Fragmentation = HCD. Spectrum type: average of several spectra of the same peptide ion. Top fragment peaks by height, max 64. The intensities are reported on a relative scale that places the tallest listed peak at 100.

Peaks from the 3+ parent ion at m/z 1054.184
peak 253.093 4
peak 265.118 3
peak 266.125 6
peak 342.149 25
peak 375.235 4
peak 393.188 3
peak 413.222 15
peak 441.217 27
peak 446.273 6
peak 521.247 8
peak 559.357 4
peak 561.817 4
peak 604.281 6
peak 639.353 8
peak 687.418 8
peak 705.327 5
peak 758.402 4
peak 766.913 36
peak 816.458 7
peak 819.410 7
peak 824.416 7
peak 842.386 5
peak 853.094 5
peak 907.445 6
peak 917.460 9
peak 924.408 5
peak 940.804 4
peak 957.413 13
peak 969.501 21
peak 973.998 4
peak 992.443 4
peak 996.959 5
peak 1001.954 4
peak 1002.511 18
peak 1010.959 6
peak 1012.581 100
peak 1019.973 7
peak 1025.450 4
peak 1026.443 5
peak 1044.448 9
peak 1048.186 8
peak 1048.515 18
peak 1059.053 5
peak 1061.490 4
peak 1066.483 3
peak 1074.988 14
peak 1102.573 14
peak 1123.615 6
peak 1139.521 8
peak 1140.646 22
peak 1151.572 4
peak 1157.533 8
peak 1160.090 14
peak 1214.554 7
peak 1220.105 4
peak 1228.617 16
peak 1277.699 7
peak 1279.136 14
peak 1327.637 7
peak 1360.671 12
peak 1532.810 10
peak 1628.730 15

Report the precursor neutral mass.
3159.530 Da, from (m/z − 1.00728) × 3.

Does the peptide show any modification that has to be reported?
Yes. Reportable: cyclisation to pyroglutamate on Q1.

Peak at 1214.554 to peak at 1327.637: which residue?
The gap equals 113.083 and corresponds to leucine or isoleucine (L/I), which has a residue mass of 113.084.

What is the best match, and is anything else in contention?
Q[Gln->pyro-Glu]VMVYTHDSIGLGEDGPTHQPVEQIASLR [99%]

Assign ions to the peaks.
y9 = 1012.581, y14++ = 766.913, b4 = 441.217, b3 = 342.149, y10 = 1140.646, precursor-NH3+++ = 1048.515, y19++ = 1002.511, y23++ = 1228.617, b15 = 1628.730, a4 = 413.222, y22++ = 1160.090, y21++ = 1102.573, y24++ = 1279.136, b20++ = 1074.988, b8 = 957.413, y25++ = 1360.671, y14 = 1532.810, y17++ = 917.460, b9 = 1044.448, precursor-H2O+++ = 1048.186, b10 = 1157.533, b10-H2O = 1139.521, y11++ = 639.353, y6 = 687.418, b12 = 1327.637, y7 = 816.458, y11 = 1277.699, b11 = 1214.554, y10-NH3 = 1123.615, y4 = 446.273, b19++ = 1010.959, int(HQ) = 266.125, b5 = 604.281, b6 = 705.327, y20++ = 1059.053, b9-H2O = 1026.443, b7 = 842.386, y3 = 375.235, y14-NH3++ = 758.402, y22-NH3++ = 1151.572, y23-NH3++ = 1220.105, y10-H2O++ = 561.817, b19-H2O++ = 1001.954, y5 = 559.357, int(HD) = 253.093, y18++ = 973.998, b20-NH3++ = 1066.483, int(YT) = 265.118, int(GPTH) = 393.188

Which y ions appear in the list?
y3, y4, y5, y6, y7, y9, y10, y11, y14, y17, y18, y19, y20, y21, y22, y23, y24 and y25.